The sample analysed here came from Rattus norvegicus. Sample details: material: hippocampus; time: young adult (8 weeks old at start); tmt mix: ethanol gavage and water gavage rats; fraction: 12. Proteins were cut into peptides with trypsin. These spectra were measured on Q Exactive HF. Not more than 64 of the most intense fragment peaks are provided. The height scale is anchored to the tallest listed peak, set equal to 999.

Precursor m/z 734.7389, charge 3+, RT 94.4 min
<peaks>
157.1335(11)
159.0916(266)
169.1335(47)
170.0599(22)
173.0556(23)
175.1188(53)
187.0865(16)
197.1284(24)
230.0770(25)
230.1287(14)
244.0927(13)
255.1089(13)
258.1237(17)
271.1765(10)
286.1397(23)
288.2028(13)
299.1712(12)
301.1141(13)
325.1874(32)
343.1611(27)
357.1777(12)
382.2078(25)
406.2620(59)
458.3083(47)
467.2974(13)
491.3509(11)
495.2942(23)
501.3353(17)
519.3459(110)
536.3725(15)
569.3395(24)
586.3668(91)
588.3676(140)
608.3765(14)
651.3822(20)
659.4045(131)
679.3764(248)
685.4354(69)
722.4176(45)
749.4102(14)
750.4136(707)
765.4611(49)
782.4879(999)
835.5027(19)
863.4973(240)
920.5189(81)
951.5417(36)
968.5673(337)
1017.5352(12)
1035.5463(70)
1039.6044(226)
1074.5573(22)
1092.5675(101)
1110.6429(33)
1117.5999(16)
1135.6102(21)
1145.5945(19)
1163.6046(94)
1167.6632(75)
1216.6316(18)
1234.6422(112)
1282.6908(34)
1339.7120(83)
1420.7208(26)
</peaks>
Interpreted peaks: 159.09 (imm. W), 169.13 (int PV-28), 173.06 (int GD), 175.12 (y1), 197.13 (int PV), 230.08 (int GDG), 230.13 (int AW-28), 244.09 (int DGA), 258.12 (int AW), 271.18 (y2-17), 286.14 (int LGD), 288.20 (y2), 299.17 (int QGL), 301.11 (int GDGA), 325.19 (int PVQ), 343.16 (int LGDG), 357.18 (int ALGD), 382.21 (int PVQG), 406.26 (b1), 458.31 (y4), 491.35 (a2), 495.29 (int PVQGL), 501.34 (b2-18), 519.35 (b2), 569.34 (y5-17), 586.37 (y5), 608.38 (int PVQGLI), 651.38 (a3), 679.38 (b3), 685.44 (y6), 722.42 (a4), 750.41 (b4), 765.46 (y7-17), 782.49 (y7), 835.50 (a5), 863.50 (b5), 920.52 (b6), 951.54 (y8-17), 968.57 (y8), 1017.54 (b7-18), 1035.55 (b7), 1039.60 (y9), 1074.56 (b8-18), 1092.57 (b8), 1110.64 (y10), 1135.61 (a9), 1145.59 (b9-18), 1163.60 (b9), 1167.66 (y11), 1216.63 (b10-18), 1234.64 (b10), 1282.69 (y12), 1339.71 (y13), 1420.72 (b11)
Match: [TMTpro]-TIC[Carbamidomethyl]ALGDGAAWPVQGLIR
Reliability: confident, 99%
Alternatives: n/a
Modified residues: a TMTpro tag on the N-terminus and carbamidomethylation on C3 | Molecular formula: C92[13C]7H161N25[15N]2O27S | Error: -0.1 ppm | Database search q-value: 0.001 | Protein match: NADH dehydrogenase [ubiquinone] flavoprotein 1, mitochondrial (Ndufv1, A0A8I6ALF5) | Species: Rattus norvegicus